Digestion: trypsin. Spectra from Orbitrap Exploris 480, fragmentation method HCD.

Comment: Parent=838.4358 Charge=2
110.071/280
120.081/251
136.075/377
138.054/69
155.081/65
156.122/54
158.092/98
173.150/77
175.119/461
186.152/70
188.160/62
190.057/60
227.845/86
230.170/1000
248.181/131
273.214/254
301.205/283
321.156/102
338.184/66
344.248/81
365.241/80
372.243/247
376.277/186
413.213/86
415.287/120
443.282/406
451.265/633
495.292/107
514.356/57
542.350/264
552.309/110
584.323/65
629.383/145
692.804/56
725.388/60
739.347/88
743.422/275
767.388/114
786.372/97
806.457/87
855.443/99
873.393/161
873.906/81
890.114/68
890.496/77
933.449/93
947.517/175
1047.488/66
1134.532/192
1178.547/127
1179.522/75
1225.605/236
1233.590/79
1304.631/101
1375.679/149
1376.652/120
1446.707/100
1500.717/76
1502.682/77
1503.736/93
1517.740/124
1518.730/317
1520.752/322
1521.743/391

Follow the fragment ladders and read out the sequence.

Precursor at m/z 838.4358 and 2+, hence neutral mass 1674.857 Da.

The y series is read from the C-terminus and starts from water plus a proton (19.018):
y1 175.119: +156.101 = R
y2 338.184: +163.065 = Y
y3 451.265: +113.081 = L/I
y? 786.372: +335.107 = a gap (residues unknown)
y? 933.449: +147.077 = F
y? 1047.488: +114.039 = N
y? 1134.532: +87.044 = S
y? 1233.590: +99.058 = V
y? 1304.631: +71.041 = A
y? 1375.679: +71.048 = A
Step from the last y ion to MH+: 300.19 = A with the terminal +229.16

b series, read from the N-terminus, beginning at a proton (1.007):
b1 301.205: +300.198 = A with the terminal +229.16
b2 372.243: +71.038 = A
b3 443.282: +71.039 = A
b4 542.350: +99.068 = V
b5 629.383: +87.033 = S
b6 743.422: +114.039 = N
b7 890.496: +147.074 = F
b8 947.517: +57.021 = G
b10 1225.605: +278.088 = a gap consistent with D + Y, or M + M(+15.99)
What is left from the last b ion to MH+ less water: 432.25 = a gap (residues unknown)

Together the steps give (tmt)-AAAVSNFG[278.088 Da]LYR, with each open stretch written as its mass. Read L as L or I.

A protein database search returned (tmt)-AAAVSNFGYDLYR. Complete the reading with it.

- YD: calculated 278.090, observed 278.088
The peptide's calculated mass is 1674.857 Da.

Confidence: very high
What each peak is:
230.170: intact tag
451.265: y3
175.119: y1
443.282: b3
136.075: Y immonium
301.205: b1
743.422: b6
542.350: b4
273.214: a1
120.081: F immonium
372.243: b2
1225.605: b10
1134.532: y9
947.517: b8
1375.679: y12
629.383: b5
415.287: a3
321.156: y2-NH3
1304.631: y11
158.092: y1-NH3
786.372: y6
933.449: y7
344.248: a2
1233.590: y10
890.496: b7
1047.488: y8
338.184: y2
514.356: a4